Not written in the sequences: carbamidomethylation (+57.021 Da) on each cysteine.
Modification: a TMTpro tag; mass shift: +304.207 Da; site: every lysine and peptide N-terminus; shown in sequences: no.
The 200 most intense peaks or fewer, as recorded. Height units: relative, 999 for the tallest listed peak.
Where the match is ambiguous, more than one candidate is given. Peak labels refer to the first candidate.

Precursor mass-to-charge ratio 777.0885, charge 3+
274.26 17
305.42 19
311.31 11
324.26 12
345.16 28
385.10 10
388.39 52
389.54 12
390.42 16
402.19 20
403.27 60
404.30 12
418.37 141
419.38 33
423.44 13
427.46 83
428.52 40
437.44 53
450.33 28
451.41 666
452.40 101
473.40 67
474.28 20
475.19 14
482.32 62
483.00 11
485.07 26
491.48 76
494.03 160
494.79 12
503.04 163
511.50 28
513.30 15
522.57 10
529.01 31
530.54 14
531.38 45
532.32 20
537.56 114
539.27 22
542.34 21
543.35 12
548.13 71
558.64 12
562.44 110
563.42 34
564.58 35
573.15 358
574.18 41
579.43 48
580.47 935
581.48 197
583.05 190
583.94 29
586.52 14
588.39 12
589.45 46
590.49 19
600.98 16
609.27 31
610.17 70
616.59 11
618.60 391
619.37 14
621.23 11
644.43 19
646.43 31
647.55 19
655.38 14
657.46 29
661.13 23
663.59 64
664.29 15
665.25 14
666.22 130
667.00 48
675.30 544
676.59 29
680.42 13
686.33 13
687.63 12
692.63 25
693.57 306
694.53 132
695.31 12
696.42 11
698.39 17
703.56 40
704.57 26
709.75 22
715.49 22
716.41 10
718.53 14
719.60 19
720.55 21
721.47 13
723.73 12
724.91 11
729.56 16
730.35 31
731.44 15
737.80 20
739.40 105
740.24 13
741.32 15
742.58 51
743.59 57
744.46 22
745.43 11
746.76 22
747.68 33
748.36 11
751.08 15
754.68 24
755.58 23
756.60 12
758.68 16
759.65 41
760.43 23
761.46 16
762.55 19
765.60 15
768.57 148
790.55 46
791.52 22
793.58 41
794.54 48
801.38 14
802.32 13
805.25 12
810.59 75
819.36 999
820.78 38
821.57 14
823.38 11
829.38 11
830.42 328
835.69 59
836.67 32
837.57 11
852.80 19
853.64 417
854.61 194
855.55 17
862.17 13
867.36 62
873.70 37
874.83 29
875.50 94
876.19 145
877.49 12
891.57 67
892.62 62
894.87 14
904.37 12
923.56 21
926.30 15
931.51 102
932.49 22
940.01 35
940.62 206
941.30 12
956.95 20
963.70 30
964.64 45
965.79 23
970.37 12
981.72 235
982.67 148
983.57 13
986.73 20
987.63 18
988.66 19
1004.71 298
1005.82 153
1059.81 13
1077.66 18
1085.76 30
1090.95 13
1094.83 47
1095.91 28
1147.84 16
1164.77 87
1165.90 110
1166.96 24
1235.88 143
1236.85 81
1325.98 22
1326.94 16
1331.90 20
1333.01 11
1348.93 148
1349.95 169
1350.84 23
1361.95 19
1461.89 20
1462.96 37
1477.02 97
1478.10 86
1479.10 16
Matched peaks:
m/z 451.41: y1 +K
m/z 580.47: y2 +E
m/z 693.57: y3 +L
m/z 853.64: y4 +C
m/z 427.46: y4(2+)
m/z 981.72: y5 +Q
m/z 1094.83: y6 +L
m/z 1165.90: y7 +A
m/z 663.59: y8(2+) +C
m/z 418.37: b1 +I
m/z 589.45: b3 +GN
m/z 646.43: b4 +G
m/z 703.56: b5 +G
m/z 790.55: b6 +S
m/z 891.57: b7 +T
m/z 1004.71: b8 +L
m/z 503.04: b8(2+)
m/z 1164.77: b9 +C
m/z 583.05: b9(2+)
m/z 1235.88: b10 +A
m/z 618.60: b10(2+)
m/z 1348.93: b11 +L
m/z 675.30: b11(2+)
m/z 1477.02: b12 +Q
m/z 819.36: b13(2+) +C
m/z 875.50: b14(2+) +L
m/z 562.44: y2-H2O
m/z 676.59: y3-NH3
m/z 964.64: y5-NH3
m/z 494.03: b8-H2O(2+)
m/z 666.22: b11-H2O(2+)
m/z 419.38: b1 M+1
m/z 452.40: y1 M+1
m/z 581.48: y2 M+1
m/z 590.49: b3 M+1
m/z 694.53: y3 M+1
m/z 791.52: b6 M+1
m/z 854.61: y4 M+1
m/z 965.79: y5-NH3 M+1
m/z 982.67: y5 M+1
m/z 1005.82: b8 M+1
m/z 1095.91: y6 M+1
m/z 1166.96: y7 M+1
m/z 1236.85: b10 M+1
m/z 1478.10: b12 M+1
Candidates, best first:
  IGNGGSTLCALQCLEK (99%)
PTMs: only the fixed ones | Calculated monoisotopic mass: 2328.2427 Da | Share of listed intensity explained: 61% | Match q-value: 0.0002 | Precursor neutral mass: 2328.244 Da | Order not shown by the fragments: G2-N3

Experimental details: The biological material was derived from Homo sapiens. Sample conditions: strain: HEK293T; material: cell lysate, soluble fraction after heating; treatment: thermal gradient 42-62 °C (PISA). Enzyme used for proteolysis: trypsin. Tandem mass spectra were obtained on Orbitrap Eclipse by means of CID fragmentation. MS2 resolution: low (0.5 m/z tolerance).